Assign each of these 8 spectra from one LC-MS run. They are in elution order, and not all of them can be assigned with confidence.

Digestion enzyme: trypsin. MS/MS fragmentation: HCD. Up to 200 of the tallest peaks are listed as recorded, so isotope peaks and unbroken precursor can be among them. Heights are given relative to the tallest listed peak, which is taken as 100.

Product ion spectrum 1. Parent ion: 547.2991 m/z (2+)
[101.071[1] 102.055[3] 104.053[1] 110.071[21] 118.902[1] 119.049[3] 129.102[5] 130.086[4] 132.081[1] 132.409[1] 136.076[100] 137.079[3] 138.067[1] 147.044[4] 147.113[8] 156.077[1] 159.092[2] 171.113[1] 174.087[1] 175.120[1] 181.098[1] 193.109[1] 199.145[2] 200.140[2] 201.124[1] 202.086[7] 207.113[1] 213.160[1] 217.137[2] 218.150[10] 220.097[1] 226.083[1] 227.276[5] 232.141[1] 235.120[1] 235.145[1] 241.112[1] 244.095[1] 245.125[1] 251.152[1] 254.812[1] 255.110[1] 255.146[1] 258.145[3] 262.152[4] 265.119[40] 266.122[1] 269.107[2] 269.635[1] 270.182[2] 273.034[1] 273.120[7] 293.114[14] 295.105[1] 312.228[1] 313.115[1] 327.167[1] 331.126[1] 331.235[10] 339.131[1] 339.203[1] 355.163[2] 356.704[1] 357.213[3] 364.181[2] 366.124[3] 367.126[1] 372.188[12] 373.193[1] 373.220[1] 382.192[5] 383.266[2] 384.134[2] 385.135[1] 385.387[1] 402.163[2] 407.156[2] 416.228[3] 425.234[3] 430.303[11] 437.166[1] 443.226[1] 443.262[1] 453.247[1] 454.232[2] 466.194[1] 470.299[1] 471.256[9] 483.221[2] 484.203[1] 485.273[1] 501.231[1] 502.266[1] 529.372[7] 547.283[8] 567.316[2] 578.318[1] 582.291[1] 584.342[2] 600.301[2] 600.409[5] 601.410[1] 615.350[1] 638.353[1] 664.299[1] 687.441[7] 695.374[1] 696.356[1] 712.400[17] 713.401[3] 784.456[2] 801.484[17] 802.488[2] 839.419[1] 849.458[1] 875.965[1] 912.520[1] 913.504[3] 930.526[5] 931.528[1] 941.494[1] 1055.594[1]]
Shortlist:
1) YENSAVVIAK [99%]
Monoisotopic mass: 1092.5815 Da
Bond coverage: 9 of 9
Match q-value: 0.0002
Annotated peaks: imm(E) (102.055) | y1-H2O (129.102) | y1-NH3 (130.086) | imm(Y) (136.076) | imm(Y) 13C (137.079) | y1 (147.113) | internal-AV (171.113) | internal-VV (199.145) | y2-H2O (200.140) | y2-NH3 (201.124) | internal-VI (213.160) | y2 (218.150) | internal-EN-H2O (226.083) | internal-EN (244.095) | internal-NSA-H2O (255.110) | internal-SAV (258.145) | a2 (265.119) | a2 13C (266.122) | internal-AVV (270.182) | internal-NSA (273.120) | b2 (293.114) | internal-VVI (312.228) | internal-ENS-H2O (313.115) | internal-ENS (331.126) | y3 (331.235) | internal-SAVV (357.213) | internal-NSAV (372.188) | internal-NSAV 13C (373.193) | internal-AVVI (383.266) | internal-ENSA (402.163) | b3 (407.156) | y4 (430.303) | y5 (529.372) | y6 (600.409) | y6 13C (601.410) | b6 (664.299) | y7 (687.441) | y8-NH3 (784.456) | y8 (801.484) | y8 13C (802.488) | y9-H2O (912.520) | y9-NH3 (913.504) | y9 (930.526) | y9 13C (931.528)

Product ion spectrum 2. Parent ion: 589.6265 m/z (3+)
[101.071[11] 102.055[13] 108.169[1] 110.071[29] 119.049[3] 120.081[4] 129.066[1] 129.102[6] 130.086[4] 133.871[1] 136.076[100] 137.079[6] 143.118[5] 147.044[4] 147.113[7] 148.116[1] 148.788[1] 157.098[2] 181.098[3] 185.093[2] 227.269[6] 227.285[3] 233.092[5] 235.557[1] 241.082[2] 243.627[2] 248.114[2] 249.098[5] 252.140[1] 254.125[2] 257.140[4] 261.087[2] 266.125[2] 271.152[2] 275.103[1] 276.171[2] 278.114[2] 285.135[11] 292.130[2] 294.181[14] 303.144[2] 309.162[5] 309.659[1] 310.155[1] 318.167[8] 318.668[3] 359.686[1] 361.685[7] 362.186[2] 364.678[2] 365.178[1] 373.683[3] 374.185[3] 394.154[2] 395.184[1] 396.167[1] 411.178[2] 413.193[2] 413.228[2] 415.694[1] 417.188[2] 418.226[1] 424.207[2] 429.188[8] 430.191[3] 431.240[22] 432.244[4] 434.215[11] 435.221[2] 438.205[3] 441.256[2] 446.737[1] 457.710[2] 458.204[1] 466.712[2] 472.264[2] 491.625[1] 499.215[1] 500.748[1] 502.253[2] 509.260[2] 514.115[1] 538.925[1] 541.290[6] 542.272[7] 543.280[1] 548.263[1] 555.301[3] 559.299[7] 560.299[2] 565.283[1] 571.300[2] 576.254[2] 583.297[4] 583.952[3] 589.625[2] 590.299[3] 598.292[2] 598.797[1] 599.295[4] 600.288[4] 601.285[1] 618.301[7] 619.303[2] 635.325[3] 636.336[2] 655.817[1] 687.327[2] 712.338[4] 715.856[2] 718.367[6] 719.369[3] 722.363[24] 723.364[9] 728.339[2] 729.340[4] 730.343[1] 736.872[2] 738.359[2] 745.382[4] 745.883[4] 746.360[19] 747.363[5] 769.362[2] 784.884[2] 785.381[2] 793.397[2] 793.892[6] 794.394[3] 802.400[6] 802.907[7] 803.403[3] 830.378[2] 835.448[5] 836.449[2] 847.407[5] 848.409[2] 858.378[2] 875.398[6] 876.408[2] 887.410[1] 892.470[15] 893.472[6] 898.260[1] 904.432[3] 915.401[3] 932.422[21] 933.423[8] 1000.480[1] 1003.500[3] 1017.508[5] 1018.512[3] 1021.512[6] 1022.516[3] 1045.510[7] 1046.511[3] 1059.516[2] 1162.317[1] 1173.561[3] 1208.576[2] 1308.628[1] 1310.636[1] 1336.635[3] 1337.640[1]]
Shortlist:
1) YNRPSQEGLYQHFK [99%]
Monoisotopic mass: 1765.8536 Da
Bond coverage: 12 of 13
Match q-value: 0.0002
Annotated peaks: imm(Q) (101.071) | imm(E) (102.055) | imm(H) (110.071) | imm(F) (120.081) | y1-H2O (129.102) | y1-NH3 (130.086) | imm(Y) (136.076) | imm(Y) 13C (137.079) | y1 (147.113) | y1 13C (148.116) | internal-PS-CO (157.098) | internal-PS (185.093) | internal-HF-CO (257.140) | b2-NH3 (261.087) | internal-QH (266.125) | internal-NR (271.152) | y2-H2O (276.171) | b2 (278.114) | internal-HF (285.135) | internal-YQ (292.130) | y2 (294.181) | y5++ (361.685) | y5++ 13C (362.186) | b6-H2O++ (364.678) | b6-H2O++ 13C (365.178) | b6++ (373.683) | b6++ 13C (374.185) | internal-QHF (413.193) | y3-H2O (413.228) | b3-NH3 (417.188) | y6++ (418.226) | internal-YQH (429.188) | internal-YQH 13C (430.191) | y3 (431.240) | y3 13C (432.244) | b3 (434.215) | b3 13C (435.221) | b7++ (438.205) | y7++ (446.737) | b8-H2O++ (457.710) | b8-NH3++ (458.204) | b8++ (466.712) | internal-PSQEG (499.215) | y8-H2O++ (502.253) | y4-H2O (541.290) | y4-NH3 (542.272) | y4-NH3 13C (543.280) | y4 (559.299) | y4 13C (560.299) | internal-YQHF (576.254) | parent-NH3+++ (583.952) | parent+++ (589.625) | b5-H2O (600.288) | b5 (618.301) | b5 13C (619.303) | a6 (718.367) | a6 13C (719.369) | y5 (722.363) | y5 13C (723.364) | y12-NH3++ (736.872) | y12++ (745.382) | y12++ 13C (745.883) | b6 (746.360) | b6 13C (747.363) | y13-H2O++ (793.397) | y13-NH3++ (793.892) | y13-NH3++ 13C (794.394) | y13++ (802.400) | y13++ 13C (802.907) | y13++ 13C2 (803.403) | y6 (835.448) | y6 13C (836.449) | a7 (847.407) | a7 13C (848.409) | b7-NH3 (858.378) | b7 (875.398) | b7 13C (876.408) | y7 (892.470) | y7 13C (893.472) | a8 (904.432) | b8-NH3 (915.401) | b8 (932.422) | b8 13C (933.423) | y8-H2O (1003.500) | a9 (1017.508) | a9 13C (1018.512) | y8 (1021.512) | y8 13C (1022.516) | b9 (1045.510) | b9 13C (1046.511) | b10 (1208.576) | a11 (1308.628) | b11 (1336.635) | b11 13C (1337.640)

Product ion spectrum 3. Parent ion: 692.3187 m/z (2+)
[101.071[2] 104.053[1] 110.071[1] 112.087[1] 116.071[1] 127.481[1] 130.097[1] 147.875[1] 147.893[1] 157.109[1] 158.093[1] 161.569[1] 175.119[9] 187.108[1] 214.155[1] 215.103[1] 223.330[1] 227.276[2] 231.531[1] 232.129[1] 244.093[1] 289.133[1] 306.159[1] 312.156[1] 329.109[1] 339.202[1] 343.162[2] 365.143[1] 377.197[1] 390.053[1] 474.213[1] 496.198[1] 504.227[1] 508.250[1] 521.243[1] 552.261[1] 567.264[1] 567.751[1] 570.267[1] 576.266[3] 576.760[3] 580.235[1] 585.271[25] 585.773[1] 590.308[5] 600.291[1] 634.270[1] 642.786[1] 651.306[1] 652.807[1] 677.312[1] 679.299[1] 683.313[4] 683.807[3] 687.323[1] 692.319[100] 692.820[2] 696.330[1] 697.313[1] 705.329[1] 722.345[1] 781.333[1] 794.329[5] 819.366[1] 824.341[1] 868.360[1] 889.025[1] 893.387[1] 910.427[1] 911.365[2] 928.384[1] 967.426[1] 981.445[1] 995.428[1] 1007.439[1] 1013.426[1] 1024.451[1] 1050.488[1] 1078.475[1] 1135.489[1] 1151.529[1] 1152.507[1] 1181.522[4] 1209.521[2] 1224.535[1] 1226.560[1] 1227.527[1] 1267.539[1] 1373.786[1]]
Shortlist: unidentified

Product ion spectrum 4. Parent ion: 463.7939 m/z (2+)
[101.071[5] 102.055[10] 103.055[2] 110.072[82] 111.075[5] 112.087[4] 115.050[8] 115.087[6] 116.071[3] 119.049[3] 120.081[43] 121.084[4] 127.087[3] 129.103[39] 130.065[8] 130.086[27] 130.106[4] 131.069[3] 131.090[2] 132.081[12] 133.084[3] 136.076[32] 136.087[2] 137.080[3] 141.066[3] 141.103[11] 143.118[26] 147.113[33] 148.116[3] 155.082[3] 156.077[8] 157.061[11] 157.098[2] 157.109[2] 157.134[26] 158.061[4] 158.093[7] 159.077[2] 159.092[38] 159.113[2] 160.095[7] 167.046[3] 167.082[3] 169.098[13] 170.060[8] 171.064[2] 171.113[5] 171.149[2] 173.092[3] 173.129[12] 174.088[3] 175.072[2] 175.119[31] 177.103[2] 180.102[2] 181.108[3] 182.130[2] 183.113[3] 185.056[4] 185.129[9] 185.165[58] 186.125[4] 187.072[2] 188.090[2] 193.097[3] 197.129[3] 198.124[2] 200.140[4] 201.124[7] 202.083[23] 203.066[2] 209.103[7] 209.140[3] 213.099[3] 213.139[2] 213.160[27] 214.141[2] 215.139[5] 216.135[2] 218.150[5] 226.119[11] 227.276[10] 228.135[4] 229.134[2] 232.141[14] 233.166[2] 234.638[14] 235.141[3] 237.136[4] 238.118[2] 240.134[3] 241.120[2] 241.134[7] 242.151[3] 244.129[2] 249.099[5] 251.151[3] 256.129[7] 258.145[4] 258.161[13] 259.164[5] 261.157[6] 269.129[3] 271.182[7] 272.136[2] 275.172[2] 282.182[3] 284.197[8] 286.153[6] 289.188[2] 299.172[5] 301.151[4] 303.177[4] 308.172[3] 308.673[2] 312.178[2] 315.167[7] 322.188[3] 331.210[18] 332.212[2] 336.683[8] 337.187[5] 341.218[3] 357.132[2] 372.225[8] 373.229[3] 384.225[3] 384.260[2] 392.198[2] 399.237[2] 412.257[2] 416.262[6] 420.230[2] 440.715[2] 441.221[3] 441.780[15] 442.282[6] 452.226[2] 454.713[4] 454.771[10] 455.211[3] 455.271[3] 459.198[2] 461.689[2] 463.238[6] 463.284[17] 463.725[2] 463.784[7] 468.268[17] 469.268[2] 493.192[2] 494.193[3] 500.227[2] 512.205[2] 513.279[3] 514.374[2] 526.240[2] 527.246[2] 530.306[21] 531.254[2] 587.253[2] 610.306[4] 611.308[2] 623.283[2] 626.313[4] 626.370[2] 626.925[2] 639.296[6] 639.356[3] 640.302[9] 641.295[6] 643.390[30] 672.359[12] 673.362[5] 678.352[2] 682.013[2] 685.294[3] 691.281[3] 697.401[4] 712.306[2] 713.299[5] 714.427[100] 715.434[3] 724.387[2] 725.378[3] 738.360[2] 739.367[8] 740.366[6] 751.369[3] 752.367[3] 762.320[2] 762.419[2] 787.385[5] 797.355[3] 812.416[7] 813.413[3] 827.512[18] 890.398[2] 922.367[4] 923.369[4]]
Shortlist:
1) VLALNIQR [99%]
Monoisotopic mass: 925.5709 Da
Bond coverage: 7 of 7
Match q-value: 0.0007
Annotated peaks: imm(Q) (101.071) | imm(R-NH3) (112.087) | y1-H2O (157.109) | y1-NH3 (158.093) | y1 (175.119) | a2 (185.165) | b2 (213.160) | b3 (284.197) | y2-NH3 (286.153) | internal-ALN (299.172) | y2 (303.177) | internal-LNI (341.218) | y3-NH3 (399.237) | internal-LALN (412.257) | y3 (416.262) | y4-NH3 (513.279) | y4 (530.306) | y5-NH3 (626.370) | y5 (643.390) | y6-NH3 (697.401) | y6 (714.427) | y6 13C (715.434) | y7 (827.512)

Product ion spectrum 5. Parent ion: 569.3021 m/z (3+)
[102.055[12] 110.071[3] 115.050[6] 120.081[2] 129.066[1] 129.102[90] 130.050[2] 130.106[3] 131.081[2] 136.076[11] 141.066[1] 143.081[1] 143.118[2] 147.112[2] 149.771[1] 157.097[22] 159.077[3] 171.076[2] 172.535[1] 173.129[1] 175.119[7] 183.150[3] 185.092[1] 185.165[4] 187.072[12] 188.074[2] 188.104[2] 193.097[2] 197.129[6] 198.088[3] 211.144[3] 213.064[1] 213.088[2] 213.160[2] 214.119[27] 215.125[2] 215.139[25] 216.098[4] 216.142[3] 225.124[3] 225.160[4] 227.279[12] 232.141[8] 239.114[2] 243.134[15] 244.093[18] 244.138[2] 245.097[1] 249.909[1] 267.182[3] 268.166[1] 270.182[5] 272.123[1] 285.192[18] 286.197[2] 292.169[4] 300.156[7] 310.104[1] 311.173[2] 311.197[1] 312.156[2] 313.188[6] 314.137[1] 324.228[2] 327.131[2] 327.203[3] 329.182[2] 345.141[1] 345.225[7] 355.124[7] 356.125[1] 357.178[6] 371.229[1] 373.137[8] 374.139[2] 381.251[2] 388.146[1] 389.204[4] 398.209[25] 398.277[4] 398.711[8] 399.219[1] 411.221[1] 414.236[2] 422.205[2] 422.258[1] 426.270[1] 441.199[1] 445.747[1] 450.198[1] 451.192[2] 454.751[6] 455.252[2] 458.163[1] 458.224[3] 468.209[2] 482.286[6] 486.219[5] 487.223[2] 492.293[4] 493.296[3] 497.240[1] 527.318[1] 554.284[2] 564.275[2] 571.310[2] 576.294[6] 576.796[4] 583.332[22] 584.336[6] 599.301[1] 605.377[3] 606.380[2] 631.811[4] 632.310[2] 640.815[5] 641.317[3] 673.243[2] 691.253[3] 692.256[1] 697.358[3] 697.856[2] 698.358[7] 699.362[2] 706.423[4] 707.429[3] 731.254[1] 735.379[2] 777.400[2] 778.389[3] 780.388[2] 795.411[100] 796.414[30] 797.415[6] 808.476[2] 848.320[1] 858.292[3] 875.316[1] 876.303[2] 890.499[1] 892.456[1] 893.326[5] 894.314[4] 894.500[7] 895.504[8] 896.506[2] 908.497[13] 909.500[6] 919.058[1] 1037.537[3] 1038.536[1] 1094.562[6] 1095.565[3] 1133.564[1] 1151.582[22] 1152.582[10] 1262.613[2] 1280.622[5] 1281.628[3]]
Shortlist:
1) GVGVLEGGELPDTHLGR [99%]
Monoisotopic mass: 1704.8795 Da
Bond coverage: 15 of 16
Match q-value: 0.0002
Annotated peaks: imm(E) (102.055) | imm(H) (110.071) | internal-GG (115.050) | a2 (129.102) | a2 13C (130.106) | b2 (157.097) | internal-EG-CO (159.077) | y1 (175.119) | internal-LP-CO (183.150) | internal-PD-CO (185.092) | internal-VL-CO (185.165) | internal-EG (187.072) | internal-EG 13C (188.074) | internal-LP (211.144) | internal-PD (213.088) | internal-VL (213.160) | b3 (214.119) | internal-LE-CO (215.139) | internal-LE-CO 13C (216.142) | internal-LE-H2O (225.124) | y2 (232.141) | internal-TH (239.114) | internal-LE (243.134) | internal-EGG (244.093) | internal-LE 13C (244.138) | internal-EGG 13C (245.097) | internal-GVL (270.182) | a4 (285.192) | a4 13C (286.197) | y5++ (292.169) | internal-LEG (300.156) | b4 (313.188) | internal-PDT (314.137) | y3 (345.225) | internal-LEGG (357.178) | internal-EGGE (373.137) | internal-EGGE 13C (374.139) | y7-H2O++ (389.204) | y7++ (398.209) | a5 (398.277) | y7++ 13C (398.711) | b5 (426.270) | y8-H2O++ (445.747) | internal-PDTH (451.192) | y8++ (454.751) | y8++ 13C (455.252) | y4 (482.286) | internal-PDTHL (564.275) | y11++ (576.294) | y11++ 13C (576.796) | y5 (583.332) | y5 13C (584.336) | y12-H2O++ (631.811) | y12-H2O++ 13C (632.310) | y12++ (640.815) | y12++ 13C (641.317) | y13++ (697.358) | y13++ 13C (697.856) | y6 (698.358) | y6 13C (699.362) | y7-H2O (777.400) | y7-NH3 (778.389) | b9-H2O (780.388) | y7 (795.411) | y7 13C (796.414) | y7 13C2 (797.415) | y8 (908.497) | y8 13C (909.500) | y9 (1037.537) | y9 13C (1038.536) | y10 (1094.562) | y10 13C (1095.565) | y11-H2O (1133.564) | y11 (1151.582) | y11 13C (1152.582) | y12-H2O (1262.613) | y12 (1280.622) | y12 13C (1281.628)

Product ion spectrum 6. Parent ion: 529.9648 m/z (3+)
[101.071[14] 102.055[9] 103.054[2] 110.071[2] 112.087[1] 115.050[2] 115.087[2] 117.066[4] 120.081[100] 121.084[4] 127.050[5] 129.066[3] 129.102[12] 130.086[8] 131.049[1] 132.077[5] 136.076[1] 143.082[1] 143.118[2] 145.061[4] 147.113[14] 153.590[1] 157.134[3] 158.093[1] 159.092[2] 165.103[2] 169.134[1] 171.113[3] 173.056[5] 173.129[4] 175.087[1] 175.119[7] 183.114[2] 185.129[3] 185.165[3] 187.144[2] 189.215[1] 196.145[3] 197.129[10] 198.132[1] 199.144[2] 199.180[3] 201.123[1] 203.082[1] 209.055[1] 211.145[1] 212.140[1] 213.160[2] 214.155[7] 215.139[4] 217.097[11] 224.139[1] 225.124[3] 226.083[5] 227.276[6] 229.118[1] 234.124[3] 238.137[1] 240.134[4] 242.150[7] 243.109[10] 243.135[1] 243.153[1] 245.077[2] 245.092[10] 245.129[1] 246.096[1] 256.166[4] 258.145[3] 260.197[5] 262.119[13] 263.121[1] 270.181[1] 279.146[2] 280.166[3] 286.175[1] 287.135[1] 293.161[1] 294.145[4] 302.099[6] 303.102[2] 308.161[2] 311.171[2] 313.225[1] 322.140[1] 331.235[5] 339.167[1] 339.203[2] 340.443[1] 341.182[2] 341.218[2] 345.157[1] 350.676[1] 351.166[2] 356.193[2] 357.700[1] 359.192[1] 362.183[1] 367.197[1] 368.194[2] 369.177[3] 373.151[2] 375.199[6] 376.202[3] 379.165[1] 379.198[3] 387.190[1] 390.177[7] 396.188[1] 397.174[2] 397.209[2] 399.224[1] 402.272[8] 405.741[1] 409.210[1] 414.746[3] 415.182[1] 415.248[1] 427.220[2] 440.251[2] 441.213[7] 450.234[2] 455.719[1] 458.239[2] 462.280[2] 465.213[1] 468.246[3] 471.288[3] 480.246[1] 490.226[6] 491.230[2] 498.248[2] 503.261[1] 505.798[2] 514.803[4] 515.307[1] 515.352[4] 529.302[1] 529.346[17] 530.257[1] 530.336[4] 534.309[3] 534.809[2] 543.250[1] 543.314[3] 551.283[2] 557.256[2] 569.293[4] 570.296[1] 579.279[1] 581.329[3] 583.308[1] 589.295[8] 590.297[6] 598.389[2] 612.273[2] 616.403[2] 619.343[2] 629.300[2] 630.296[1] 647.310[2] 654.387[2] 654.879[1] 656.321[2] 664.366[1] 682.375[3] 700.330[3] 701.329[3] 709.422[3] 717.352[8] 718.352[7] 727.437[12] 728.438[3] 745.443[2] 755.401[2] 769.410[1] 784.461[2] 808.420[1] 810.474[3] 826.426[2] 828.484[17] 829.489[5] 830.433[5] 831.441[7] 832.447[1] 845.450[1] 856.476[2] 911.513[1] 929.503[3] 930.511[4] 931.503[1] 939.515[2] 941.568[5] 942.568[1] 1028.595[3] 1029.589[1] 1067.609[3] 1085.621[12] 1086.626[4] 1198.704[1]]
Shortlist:
1) FNQIGSLTE(-18.01)TLAAIK [55%]
2) FNQIGSLT(-18.01)ETLAAIK [25%]
3) FNQIGSLTET(-18.01)LAAIK [5%]
Same sequence; the site is what is uncertain.
Annotated peaks under the best match: imm(Q) (101.071) | internal-AA-CO (115.087) | internal-GS-CO (117.066) | imm(F) (120.081) | imm(F) 13C (121.084) | internal-GS-H2O (127.050) | y1-H2O (129.102) | y1-NH3 (130.086) | internal-AA (143.082) | internal-IG-CO (143.118) | internal-GS (145.061) | y1 (147.113) | internal-LA-CO (157.134) | internal-IG (171.113) | internal-SL-CO (173.129) | internal-SL-H2O (183.114) | internal-LA (185.129) | internal-LT-CO (187.144) | internal-LT-H2O (197.129) | internal-LT-H2O 13C (198.132) | internal-SL (201.123) | internal-QI-CO (214.155) | internal-LT (215.139) | a2 (234.124) | internal-IGS-H2O (240.134) | internal-QI (242.150) | internal-NQ (243.109) | internal-QI 13C (243.153) | b2-NH3 (245.092) | b2-NH3 13C (246.096) | internal-LAA (256.166) | internal-IGS (258.145) | y2 (260.197) | b2 (262.119) | b2 13C (263.121) | internal-TLA (286.175) | y3-H2O (313.225) | y3 (331.235) | internal-NQI (356.193) | internal-GSLT (359.192) | a3 (362.183) | b3-NH3 (373.151) | b3 (390.177) | internal-E(-18.01)TLA (397.209) | y4 (402.272) | y8-H2O++ (405.741) | y8++ (414.746) | y8++ 13C (415.248) | internal-LTE(-18.01)T (427.220) | y9-H2O++ (462.280) | y9++ (471.288) | b4 (503.261) | y10-H2O++ (505.798) | y10++ (514.803) | y10++ 13C (515.307) | y5 (515.352) | y11-H2O++ (534.309) | y11-H2O++ 13C (534.809) | y11++ (543.314) | y6-H2O (598.389) | y6 (616.403) | b6-H2O (629.300) | b6 (647.310) | y13-H2O++ (654.879) | y7-H2O (709.422) | y7 (727.437) | y7 13C (728.438) | y8-H2O (810.474) | y8 (828.484) | y8 13C (829.489) | y9 (941.568) | y9 13C (942.568) | y10 (1028.595) | y11-H2O (1067.609) | y11 (1085.621) | y11 13C (1086.626) | y12 (1198.704)

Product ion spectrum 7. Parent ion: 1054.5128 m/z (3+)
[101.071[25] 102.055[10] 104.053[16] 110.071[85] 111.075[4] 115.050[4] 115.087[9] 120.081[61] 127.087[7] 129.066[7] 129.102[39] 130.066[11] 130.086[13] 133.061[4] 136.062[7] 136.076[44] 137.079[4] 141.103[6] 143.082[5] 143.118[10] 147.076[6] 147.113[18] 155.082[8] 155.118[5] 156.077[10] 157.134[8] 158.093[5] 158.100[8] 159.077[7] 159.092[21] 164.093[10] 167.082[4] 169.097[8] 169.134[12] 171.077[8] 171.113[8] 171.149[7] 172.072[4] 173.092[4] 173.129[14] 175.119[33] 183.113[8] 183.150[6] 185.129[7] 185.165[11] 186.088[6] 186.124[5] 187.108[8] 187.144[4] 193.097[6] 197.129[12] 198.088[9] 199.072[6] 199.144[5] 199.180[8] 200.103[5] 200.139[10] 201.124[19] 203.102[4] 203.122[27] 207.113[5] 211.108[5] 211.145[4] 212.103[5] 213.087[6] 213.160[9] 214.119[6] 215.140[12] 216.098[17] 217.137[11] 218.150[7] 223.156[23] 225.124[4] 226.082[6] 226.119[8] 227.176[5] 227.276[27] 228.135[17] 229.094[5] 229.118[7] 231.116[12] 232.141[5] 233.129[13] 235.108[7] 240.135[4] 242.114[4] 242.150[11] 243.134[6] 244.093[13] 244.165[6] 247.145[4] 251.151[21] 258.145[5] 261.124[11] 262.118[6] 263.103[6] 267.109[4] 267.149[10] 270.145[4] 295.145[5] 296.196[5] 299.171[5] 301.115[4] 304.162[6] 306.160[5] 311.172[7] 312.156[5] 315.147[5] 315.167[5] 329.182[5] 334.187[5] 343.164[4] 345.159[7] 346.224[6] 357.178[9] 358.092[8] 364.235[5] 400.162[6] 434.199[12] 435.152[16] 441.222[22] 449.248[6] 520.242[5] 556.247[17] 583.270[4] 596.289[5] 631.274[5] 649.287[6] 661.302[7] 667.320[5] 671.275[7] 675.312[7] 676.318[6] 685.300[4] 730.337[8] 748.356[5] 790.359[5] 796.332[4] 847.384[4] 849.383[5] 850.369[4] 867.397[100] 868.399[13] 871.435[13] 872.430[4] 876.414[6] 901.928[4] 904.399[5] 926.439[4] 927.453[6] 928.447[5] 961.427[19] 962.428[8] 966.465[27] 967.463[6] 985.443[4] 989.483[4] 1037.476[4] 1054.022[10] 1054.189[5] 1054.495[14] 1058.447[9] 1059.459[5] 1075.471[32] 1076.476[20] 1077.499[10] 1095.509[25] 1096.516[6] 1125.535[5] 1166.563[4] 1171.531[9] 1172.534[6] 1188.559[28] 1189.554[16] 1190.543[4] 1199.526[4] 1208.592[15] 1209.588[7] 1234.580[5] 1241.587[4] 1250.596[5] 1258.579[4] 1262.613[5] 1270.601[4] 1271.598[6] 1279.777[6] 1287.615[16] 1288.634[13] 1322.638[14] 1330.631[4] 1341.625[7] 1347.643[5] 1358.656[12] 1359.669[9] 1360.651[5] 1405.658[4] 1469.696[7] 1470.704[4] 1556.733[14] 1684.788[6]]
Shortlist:
1) FDGDITVQLQGDGPMNLAVINGNNNQQMR via the M+2 peak [85%]
Monoisotopic mass: 3158.4873 Da
Bond coverage: 15 of 28
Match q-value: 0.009
Annotated peaks: imm(Q) (101.071) | imm(M) (104.053) | imm(F) (120.081) | y1-NH3 (158.093) | y1 (175.119) | a2 (235.108) | b2 (263.103) | internal-LQG (299.171) | internal-QGD (301.115) | y2 (306.160) | internal-TVQ-H2O (311.172) | internal-TVQ (329.182) | internal-GPMN (400.162) | b4 (435.152) | b6-H2O (631.274) | b6 (649.287) | b7-H2O (730.337) | b7 (748.356) | y6 (790.359) | b8 (876.414) | y7 (904.399) | y17-NH3++ (927.453) | y8 (961.427) | y8 13C (962.428) | b9 (989.483) | y9-NH3 (1058.447) | y9-NH3 13C (1059.459) | y9 (1075.471) | y9 13C (1076.476) | y20-NH3++ (1077.499) | y10-NH3 (1171.531) | y10-NH3 13C (1172.534) | y10 (1188.559) | y10 13C (1189.554) | y11-NH3 (1270.601) | b12-H2O (1271.598) | y11 (1287.615) | y12-NH3 (1341.625) | y12 (1358.656) | y12 13C (1359.669)

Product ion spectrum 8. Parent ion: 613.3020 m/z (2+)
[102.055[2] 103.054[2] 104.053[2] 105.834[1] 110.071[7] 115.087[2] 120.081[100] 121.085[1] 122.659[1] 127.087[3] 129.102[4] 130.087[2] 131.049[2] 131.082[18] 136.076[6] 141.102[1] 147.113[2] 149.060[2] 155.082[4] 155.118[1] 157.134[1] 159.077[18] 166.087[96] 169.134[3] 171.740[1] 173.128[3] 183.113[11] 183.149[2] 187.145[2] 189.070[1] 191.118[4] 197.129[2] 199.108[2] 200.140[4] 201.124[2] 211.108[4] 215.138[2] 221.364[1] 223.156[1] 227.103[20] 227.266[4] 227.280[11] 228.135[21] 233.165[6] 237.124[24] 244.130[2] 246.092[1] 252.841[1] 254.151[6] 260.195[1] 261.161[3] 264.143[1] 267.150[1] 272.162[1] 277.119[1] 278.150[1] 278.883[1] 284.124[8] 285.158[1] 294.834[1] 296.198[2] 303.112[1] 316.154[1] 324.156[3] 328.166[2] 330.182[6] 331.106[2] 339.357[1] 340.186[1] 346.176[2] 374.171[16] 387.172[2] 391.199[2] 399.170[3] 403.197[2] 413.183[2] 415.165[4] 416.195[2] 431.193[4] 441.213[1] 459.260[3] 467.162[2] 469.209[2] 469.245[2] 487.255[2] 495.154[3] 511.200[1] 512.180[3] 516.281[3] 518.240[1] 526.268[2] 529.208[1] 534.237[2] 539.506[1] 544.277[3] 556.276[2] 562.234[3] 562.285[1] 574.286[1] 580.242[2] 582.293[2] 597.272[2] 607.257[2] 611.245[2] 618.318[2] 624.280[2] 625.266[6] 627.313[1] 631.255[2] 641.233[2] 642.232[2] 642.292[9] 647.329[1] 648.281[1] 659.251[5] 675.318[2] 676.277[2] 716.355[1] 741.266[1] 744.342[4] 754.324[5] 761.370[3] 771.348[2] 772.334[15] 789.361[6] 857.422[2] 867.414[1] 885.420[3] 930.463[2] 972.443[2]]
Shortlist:
1) LNMGPEFLSAF [98%]
Monoisotopic mass: 1224.5849 Da
Bond coverage: 7 of 10
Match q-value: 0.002
Annotated peaks: imm(E) (102.055) | imm(M) (104.053) | imm(F) (120.081) | imm(F) 13C (121.085) | internal-GP-CO (127.087) | internal-SA-CO (131.082) | internal-GP (155.082) | internal-SA (159.077) | y1 (166.087) | internal-LS-CO (173.128) | internal-LS-H2O (183.113) | internal-MG (189.070) | internal-PE-CO (199.108) | a2 (200.140) | internal-LS (201.124) | b2-NH3 (211.108) | internal-PE (227.103) | b2 (228.135) | internal-FL-CO (233.165) | y2 (237.124) | internal-NM (246.092) | internal-LSA-H2O (254.151) | internal-FL (261.161) | internal-LSA (272.162) | internal-EF (277.119) | internal-GPE (284.124) | internal-NMG (303.112) | y3 (324.156) | internal-PEF (374.171) | b4-NH3 (399.170) | internal-MGPE (415.165) | b4 (416.195) | internal-GPEF (431.193) | internal-PEFL (487.255) | internal-PEFLS (574.286) | b6-H2O (624.280) | b6-NH3 (625.266) | b6 (642.292) | a7 (761.370) | b7-H2O (771.348) | b7-NH3 (772.334) | b7 (789.361) | b8-NH3 (885.420) | b9-NH3 (972.443)